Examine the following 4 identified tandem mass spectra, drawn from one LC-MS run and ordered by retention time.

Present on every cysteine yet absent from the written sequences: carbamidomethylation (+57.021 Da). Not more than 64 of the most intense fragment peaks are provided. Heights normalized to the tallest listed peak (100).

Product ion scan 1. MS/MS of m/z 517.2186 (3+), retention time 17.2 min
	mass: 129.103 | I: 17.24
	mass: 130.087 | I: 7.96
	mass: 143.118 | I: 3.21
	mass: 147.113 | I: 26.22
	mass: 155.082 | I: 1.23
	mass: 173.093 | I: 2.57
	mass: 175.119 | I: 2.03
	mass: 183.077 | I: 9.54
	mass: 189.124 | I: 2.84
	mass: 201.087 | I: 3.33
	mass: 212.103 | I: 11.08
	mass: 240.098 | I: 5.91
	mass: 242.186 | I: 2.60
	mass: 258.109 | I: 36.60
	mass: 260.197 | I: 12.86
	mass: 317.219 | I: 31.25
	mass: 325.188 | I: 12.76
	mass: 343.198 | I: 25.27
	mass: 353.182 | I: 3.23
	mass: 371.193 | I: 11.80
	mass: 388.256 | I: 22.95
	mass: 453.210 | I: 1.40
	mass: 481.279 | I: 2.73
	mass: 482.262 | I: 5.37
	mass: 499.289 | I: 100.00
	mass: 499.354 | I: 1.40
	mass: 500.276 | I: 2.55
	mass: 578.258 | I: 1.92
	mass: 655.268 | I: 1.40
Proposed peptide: REYEESTSDYDR (fairly confident)
Peak labels:
	mass: 129.103 | I: 17.24 | ann: ?
	mass: 130.087 | I: 7.96 | ann: ?
	mass: 143.118 | I: 3.21 | ann: ?
	mass: 147.113 | I: 26.22 | ann: ?
	mass: 155.082 | I: 1.23 | ann: ?
	mass: 173.093 | I: 2.57 | ann: ?
	mass: 175.119 | I: 2.03 | ann: y1
	mass: 183.077 | I: 9.54 | ann: ?
	mass: 189.124 | I: 2.84 | ann: ?
	mass: 201.087 | I: 3.33 | ann: ?
	mass: 212.103 | I: 11.08 | ann: ?
	mass: 240.098 | I: 5.91 | ann: ?
	mass: 242.186 | I: 2.60 | ann: ?
	mass: 258.109 | I: 36.60 | ann: ?
	mass: 260.197 | I: 12.86 | ann: ?
	mass: 317.219 | I: 31.25 | ann: ?
	mass: 325.188 | I: 12.76 | ann: ?
	mass: 343.198 | I: 25.27 | ann: ?
	mass: 353.182 | I: 3.23 | ann: ?
	mass: 371.193 | I: 11.80 | ann: ?
	mass: 388.256 | I: 22.95 | ann: ?
	mass: 453.210 | I: 1.40 | ann: y3
	mass: 481.279 | I: 2.73 | ann: ?
	mass: 482.262 | I: 5.37 | ann: ?
	mass: 499.289 | I: 100.00 | ann: ?
	mass: 499.354 | I: 1.40 | ann: ?
	mass: 500.276 | I: 2.55 | ann: ?
	mass: 578.258 | I: 1.92 | ann: b4
	mass: 655.268 | I: 1.40 | ann: y5

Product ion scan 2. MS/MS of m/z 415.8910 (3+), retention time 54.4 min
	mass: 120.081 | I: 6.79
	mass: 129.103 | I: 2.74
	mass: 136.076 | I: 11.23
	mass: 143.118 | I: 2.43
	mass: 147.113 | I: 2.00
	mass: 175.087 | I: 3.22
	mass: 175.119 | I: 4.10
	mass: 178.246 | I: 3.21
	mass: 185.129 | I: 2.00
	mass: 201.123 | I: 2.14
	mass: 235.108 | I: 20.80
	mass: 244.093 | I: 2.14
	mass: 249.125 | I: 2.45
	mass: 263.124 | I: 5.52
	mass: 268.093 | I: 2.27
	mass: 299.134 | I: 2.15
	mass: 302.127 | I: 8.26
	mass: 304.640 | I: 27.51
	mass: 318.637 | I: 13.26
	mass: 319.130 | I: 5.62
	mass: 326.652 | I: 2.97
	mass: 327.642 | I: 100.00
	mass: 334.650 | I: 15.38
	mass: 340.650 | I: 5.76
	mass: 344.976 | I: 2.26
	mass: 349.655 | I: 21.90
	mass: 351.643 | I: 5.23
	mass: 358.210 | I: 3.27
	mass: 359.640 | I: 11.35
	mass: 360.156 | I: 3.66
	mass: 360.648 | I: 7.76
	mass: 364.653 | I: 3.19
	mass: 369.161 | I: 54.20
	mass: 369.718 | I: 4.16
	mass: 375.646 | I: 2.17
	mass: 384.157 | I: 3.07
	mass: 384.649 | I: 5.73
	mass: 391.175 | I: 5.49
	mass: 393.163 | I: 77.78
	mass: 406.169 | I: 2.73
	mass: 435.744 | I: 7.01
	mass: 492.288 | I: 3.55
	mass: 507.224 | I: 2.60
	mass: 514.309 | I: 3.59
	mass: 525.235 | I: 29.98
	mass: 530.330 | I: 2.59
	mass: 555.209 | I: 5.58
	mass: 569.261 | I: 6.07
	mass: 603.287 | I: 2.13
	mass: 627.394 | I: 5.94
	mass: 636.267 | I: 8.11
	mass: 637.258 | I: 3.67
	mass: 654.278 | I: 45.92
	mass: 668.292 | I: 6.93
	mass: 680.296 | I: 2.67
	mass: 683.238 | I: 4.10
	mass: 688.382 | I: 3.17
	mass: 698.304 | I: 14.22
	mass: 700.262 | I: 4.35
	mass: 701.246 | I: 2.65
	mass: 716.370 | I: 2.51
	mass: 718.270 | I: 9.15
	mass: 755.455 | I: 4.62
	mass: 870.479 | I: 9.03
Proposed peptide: DFIDQIRPGGK (fairly confident)
Peak labels:
	mass: 120.081 | I: 6.79 | ann: imm. F
	mass: 129.103 | I: 2.74 | ann: y1-H2O
	mass: 136.076 | I: 11.23 | ann: ?
	mass: 143.118 | I: 2.43 | ann: ?
	mass: 147.113 | I: 2.00 | ann: y1
	mass: 175.087 | I: 3.22 | ann: ?
	mass: 175.119 | I: 4.10 | ann: ?
	mass: 178.246 | I: 3.21 | ann: ?
	mass: 185.129 | I: 2.00 | ann: ?
	mass: 201.123 | I: 2.14 | ann: ?
	mass: 235.108 | I: 20.80 | ann: a2
	mass: 244.093 | I: 2.14 | ann: ?
	mass: 249.125 | I: 2.45 | ann: ?
	mass: 263.124 | I: 5.52 | ann: ?
	mass: 268.093 | I: 2.27 | ann: ?
	mass: 299.134 | I: 2.15 | ann: ?
	mass: 302.127 | I: 8.26 | ann: ?
	mass: 304.640 | I: 27.51 | ann: ?
	mass: 318.637 | I: 13.26 | ann: ?
	mass: 319.130 | I: 5.62 | ann: ?
	mass: 326.652 | I: 2.97 | ann: ?
	mass: 327.642 | I: 100.00 | ann: ?
	mass: 334.650 | I: 15.38 | ann: ?
	mass: 340.650 | I: 5.76 | ann: ?
	mass: 344.976 | I: 2.26 | ann: ?
	mass: 349.655 | I: 21.90 | ann: ?
	mass: 351.643 | I: 5.23 | ann: ?
	mass: 358.210 | I: 3.27 | ann: y4
	mass: 359.640 | I: 11.35 | ann: ?
	mass: 360.156 | I: 3.66 | ann: ?
	mass: 360.648 | I: 7.76 | ann: ?
	mass: 364.653 | I: 3.19 | ann: ?
	mass: 369.161 | I: 54.20 | ann: ?
	mass: 369.718 | I: 4.16 | ann: y7-NH3 2+
	mass: 375.646 | I: 2.17 | ann: ?
	mass: 384.157 | I: 3.07 | ann: ?
	mass: 384.649 | I: 5.73 | ann: ?
	mass: 391.175 | I: 5.49 | ann: ?
	mass: 393.163 | I: 77.78 | ann: ?
	mass: 406.169 | I: 2.73 | ann: ?
	mass: 435.744 | I: 7.01 | ann: y8 2+
	mass: 492.288 | I: 3.55 | ann: y9 2+
	mass: 507.224 | I: 2.60 | ann: ?
	mass: 514.309 | I: 3.59 | ann: y5
	mass: 525.235 | I: 29.98 | ann: ?
	mass: 530.330 | I: 2.59 | ann: ?
	mass: 555.209 | I: 5.58 | ann: ?
	mass: 569.261 | I: 6.07 | ann: ?
	mass: 603.287 | I: 2.13 | ann: ?
	mass: 627.394 | I: 5.94 | ann: y6
	mass: 636.267 | I: 8.11 | ann: ?
	mass: 637.258 | I: 3.67 | ann: ?
	mass: 654.278 | I: 45.92 | ann: ?
	mass: 668.292 | I: 6.93 | ann: ?
	mass: 680.296 | I: 2.67 | ann: ?
	mass: 683.238 | I: 4.10 | ann: ?
	mass: 688.382 | I: 3.17 | ann: ?
	mass: 698.304 | I: 14.22 | ann: ?
	mass: 700.262 | I: 4.35 | ann: ?
	mass: 701.246 | I: 2.65 | ann: ?
	mass: 716.370 | I: 2.51 | ann: ?
	mass: 718.270 | I: 9.15 | ann: ?
	mass: 755.455 | I: 4.62 | ann: y7
	mass: 870.479 | I: 9.03 | ann: y8

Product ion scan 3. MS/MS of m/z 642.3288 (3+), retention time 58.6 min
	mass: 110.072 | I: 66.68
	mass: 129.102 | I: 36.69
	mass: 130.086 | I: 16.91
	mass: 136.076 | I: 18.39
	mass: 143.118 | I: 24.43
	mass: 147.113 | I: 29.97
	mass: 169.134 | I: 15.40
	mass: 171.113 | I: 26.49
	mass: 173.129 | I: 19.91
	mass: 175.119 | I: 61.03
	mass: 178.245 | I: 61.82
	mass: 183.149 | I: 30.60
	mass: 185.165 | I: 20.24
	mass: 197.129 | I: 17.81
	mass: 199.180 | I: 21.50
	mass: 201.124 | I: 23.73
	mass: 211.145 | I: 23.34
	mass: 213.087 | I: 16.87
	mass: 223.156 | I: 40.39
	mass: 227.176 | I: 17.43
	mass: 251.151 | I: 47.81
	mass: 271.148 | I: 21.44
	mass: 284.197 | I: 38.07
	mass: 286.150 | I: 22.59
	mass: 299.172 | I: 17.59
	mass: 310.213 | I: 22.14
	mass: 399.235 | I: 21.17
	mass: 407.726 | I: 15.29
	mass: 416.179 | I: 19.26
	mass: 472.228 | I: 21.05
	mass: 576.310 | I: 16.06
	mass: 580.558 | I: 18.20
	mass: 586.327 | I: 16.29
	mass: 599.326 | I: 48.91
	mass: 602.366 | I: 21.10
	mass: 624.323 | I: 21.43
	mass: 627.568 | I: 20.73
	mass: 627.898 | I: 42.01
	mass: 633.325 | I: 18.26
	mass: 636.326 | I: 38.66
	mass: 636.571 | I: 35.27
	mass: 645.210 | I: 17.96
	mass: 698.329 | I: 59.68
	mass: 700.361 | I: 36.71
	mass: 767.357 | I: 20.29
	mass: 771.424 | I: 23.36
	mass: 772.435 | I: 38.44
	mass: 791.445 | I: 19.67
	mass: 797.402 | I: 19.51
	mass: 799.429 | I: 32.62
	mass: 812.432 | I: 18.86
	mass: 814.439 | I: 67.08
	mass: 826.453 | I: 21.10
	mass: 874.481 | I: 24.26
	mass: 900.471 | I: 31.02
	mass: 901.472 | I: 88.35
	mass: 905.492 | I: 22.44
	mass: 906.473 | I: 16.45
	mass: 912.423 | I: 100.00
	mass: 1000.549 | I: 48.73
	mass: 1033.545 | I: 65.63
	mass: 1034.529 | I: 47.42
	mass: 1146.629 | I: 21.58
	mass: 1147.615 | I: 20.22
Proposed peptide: REWPEVDITVSHEISK (confident)
Peak labels:
	mass: 110.072 | I: 66.68 | ann: imm. H
	mass: 129.102 | I: 36.69 | ann: y1-H2O
	mass: 130.086 | I: 16.91 | ann: y1-NH3
	mass: 136.076 | I: 18.39 | ann: ?
	mass: 143.118 | I: 24.43 | ann: ?
	mass: 147.113 | I: 29.97 | ann: y1
	mass: 169.134 | I: 15.40 | ann: ?
	mass: 171.113 | I: 26.49 | ann: ?
	mass: 173.129 | I: 19.91 | ann: ?
	mass: 175.119 | I: 61.03 | ann: ?
	mass: 178.245 | I: 61.82 | ann: ?
	mass: 183.149 | I: 30.60 | ann: ?
	mass: 185.165 | I: 20.24 | ann: ?
	mass: 197.129 | I: 17.81 | ann: ?
	mass: 199.180 | I: 21.50 | ann: ?
	mass: 201.124 | I: 23.73 | ann: ?
	mass: 211.145 | I: 23.34 | ann: ?
	mass: 213.087 | I: 16.87 | ann: ?
	mass: 223.156 | I: 40.39 | ann: ?
	mass: 227.176 | I: 17.43 | ann: ?
	mass: 251.151 | I: 47.81 | ann: ?
	mass: 271.148 | I: 21.44 | ann: ?
	mass: 284.197 | I: 38.07 | ann: ?
	mass: 286.150 | I: 22.59 | ann: b2
	mass: 299.172 | I: 17.59 | ann: ?
	mass: 310.213 | I: 22.14 | ann: ?
	mass: 399.235 | I: 21.17 | ann: ?
	mass: 407.726 | I: 15.29 | ann: ?
	mass: 416.179 | I: 19.26 | ann: ?
	mass: 472.228 | I: 21.05 | ann: b3
	mass: 576.310 | I: 16.06 | ann: ?
	mass: 580.558 | I: 18.20 | ann: ?
	mass: 586.327 | I: 16.29 | ann: ?
	mass: 599.326 | I: 48.91 | ann: ?
	mass: 602.366 | I: 21.10 | ann: ?
	mass: 624.323 | I: 21.43 | ann: ?
	mass: 627.568 | I: 20.73 | ann: ?
	mass: 627.898 | I: 42.01 | ann: ?
	mass: 633.325 | I: 18.26 | ann: ?
	mass: 636.326 | I: 38.66 | ann: p-H2O 3+
	mass: 636.571 | I: 35.27 | ann: ?
	mass: 645.210 | I: 17.96 | ann: ?
	mass: 698.329 | I: 59.68 | ann: b5
	mass: 700.361 | I: 36.71 | ann: y6
	mass: 767.357 | I: 20.29 | ann: ?
	mass: 771.424 | I: 23.36 | ann: ?
	mass: 772.435 | I: 38.44 | ann: ?
	mass: 791.445 | I: 19.67 | ann: ?
	mass: 797.402 | I: 19.51 | ann: b6
	mass: 799.429 | I: 32.62 | ann: y7
	mass: 812.432 | I: 18.86 | ann: ?
	mass: 814.439 | I: 67.08 | ann: ?
	mass: 826.453 | I: 21.10 | ann: ?
	mass: 874.481 | I: 24.26 | ann: ?
	mass: 900.471 | I: 31.02 | ann: y8
	mass: 901.472 | I: 88.35 | ann: ?
	mass: 905.492 | I: 22.44 | ann: ?
	mass: 906.473 | I: 16.45 | ann: ?
	mass: 912.423 | I: 100.00 | ann: b7
	mass: 1000.549 | I: 48.73 | ann: ?
	mass: 1033.545 | I: 65.63 | ann: ?
	mass: 1034.529 | I: 47.42 | ann: ?
	mass: 1146.629 | I: 21.58 | ann: ?
	mass: 1147.615 | I: 20.22 | ann: ?

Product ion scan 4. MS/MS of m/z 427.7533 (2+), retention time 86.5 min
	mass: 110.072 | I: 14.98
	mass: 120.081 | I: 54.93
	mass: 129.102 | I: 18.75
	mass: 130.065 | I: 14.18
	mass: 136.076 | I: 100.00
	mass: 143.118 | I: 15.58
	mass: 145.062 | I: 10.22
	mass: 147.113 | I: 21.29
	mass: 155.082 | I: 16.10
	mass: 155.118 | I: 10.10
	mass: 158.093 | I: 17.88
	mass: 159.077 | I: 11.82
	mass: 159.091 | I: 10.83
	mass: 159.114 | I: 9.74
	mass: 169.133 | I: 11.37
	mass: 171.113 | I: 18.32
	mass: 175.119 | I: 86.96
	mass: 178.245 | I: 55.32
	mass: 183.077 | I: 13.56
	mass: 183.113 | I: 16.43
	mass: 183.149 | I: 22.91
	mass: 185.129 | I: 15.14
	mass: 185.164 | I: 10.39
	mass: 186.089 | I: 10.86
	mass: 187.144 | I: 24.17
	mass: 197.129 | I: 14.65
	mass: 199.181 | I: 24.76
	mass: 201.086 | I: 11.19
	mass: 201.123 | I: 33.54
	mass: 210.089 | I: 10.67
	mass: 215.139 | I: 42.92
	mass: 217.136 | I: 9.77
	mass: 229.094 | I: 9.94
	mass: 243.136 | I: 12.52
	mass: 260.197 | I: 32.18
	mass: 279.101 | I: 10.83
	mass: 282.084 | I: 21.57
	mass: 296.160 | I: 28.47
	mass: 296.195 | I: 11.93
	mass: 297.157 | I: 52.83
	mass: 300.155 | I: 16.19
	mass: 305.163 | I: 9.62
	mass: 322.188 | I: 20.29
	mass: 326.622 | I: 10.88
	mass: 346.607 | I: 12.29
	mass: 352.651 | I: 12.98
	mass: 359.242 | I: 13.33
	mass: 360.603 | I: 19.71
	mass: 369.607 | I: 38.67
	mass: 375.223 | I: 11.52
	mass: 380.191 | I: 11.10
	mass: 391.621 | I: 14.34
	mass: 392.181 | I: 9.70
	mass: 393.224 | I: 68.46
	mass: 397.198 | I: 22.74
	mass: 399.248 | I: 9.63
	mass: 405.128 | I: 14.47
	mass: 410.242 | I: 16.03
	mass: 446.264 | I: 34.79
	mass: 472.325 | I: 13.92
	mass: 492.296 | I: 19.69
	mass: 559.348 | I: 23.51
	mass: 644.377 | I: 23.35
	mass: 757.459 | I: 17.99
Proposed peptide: [-17.0265]-QAILADLK (fairly confident)
Peak labels:
	mass: 110.072 | I: 14.98 | ann: ?
	mass: 120.081 | I: 54.93 | ann: ?
	mass: 129.102 | I: 18.75 | ann: y1-H2O
	mass: 130.065 | I: 14.18 | ann: ?
	mass: 136.076 | I: 100.00 | ann: ?
	mass: 143.118 | I: 15.58 | ann: ?
	mass: 145.062 | I: 10.22 | ann: ?
	mass: 147.113 | I: 21.29 | ann: y1
	mass: 155.082 | I: 16.10 | ann: a2
	mass: 155.118 | I: 10.10 | ann: ?
	mass: 158.093 | I: 17.88 | ann: ?
	mass: 159.077 | I: 11.82 | ann: ?
	mass: 159.091 | I: 10.83 | ann: ?
	mass: 159.114 | I: 9.74 | ann: ?
	mass: 169.133 | I: 11.37 | ann: ?
	mass: 171.113 | I: 18.32 | ann: ?
	mass: 175.119 | I: 86.96 | ann: ?
	mass: 178.245 | I: 55.32 | ann: ?
	mass: 183.077 | I: 13.56 | ann: b2
	mass: 183.113 | I: 16.43 | ann: ?
	mass: 183.149 | I: 22.91 | ann: ?
	mass: 185.129 | I: 15.14 | ann: ?
	mass: 185.164 | I: 10.39 | ann: ?
	mass: 186.089 | I: 10.86 | ann: ?
	mass: 187.144 | I: 24.17 | ann: ?
	mass: 197.129 | I: 14.65 | ann: ?
	mass: 199.181 | I: 24.76 | ann: ?
	mass: 201.086 | I: 11.19 | ann: ?
	mass: 201.123 | I: 33.54 | ann: ?
	mass: 210.089 | I: 10.67 | ann: ?
	mass: 215.139 | I: 42.92 | ann: ?
	mass: 217.136 | I: 9.77 | ann: ?
	mass: 229.094 | I: 9.94 | ann: ?
	mass: 243.136 | I: 12.52 | ann: ?
	mass: 260.197 | I: 32.18 | ann: y2
	mass: 279.101 | I: 10.83 | ann: ?
	mass: 282.084 | I: 21.57 | ann: ?
	mass: 296.160 | I: 28.47 | ann: b3
	mass: 296.195 | I: 11.93 | ann: ?
	mass: 297.157 | I: 52.83 | ann: ?
	mass: 300.155 | I: 16.19 | ann: ?
	mass: 305.163 | I: 9.62 | ann: ?
	mass: 322.188 | I: 20.29 | ann: ?
	mass: 326.622 | I: 10.88 | ann: ?
	mass: 346.607 | I: 12.29 | ann: ?
	mass: 352.651 | I: 12.98 | ann: ?
	mass: 359.242 | I: 13.33 | ann: ?
	mass: 360.603 | I: 19.71 | ann: ?
	mass: 369.607 | I: 38.67 | ann: ?
	mass: 375.223 | I: 11.52 | ann: y3
	mass: 380.191 | I: 11.10 | ann: ?
	mass: 391.621 | I: 14.34 | ann: ?
	mass: 392.181 | I: 9.70 | ann: ?
	mass: 393.224 | I: 68.46 | ann: ?
	mass: 397.198 | I: 22.74 | ann: ?
	mass: 399.248 | I: 9.63 | ann: ?
	mass: 405.128 | I: 14.47 | ann: ?
	mass: 410.242 | I: 16.03 | ann: ?
	mass: 446.264 | I: 34.79 | ann: y4
	mass: 472.325 | I: 13.92 | ann: ?
	mass: 492.296 | I: 19.69 | ann: ?
	mass: 559.348 | I: 23.51 | ann: y5
	mass: 644.377 | I: 23.35 | ann: ?
	mass: 757.459 | I: 17.99 | ann: ?

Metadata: The sample derives from Moorella thermoacetica ATCC 39073. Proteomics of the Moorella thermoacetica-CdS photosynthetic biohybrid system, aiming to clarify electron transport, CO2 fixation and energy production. Recorded for this sample: strain: ATCC 39073. Protease used: trypsin. How were the spectra acquired? On Orbitrap Fusion Lumos, using HCD.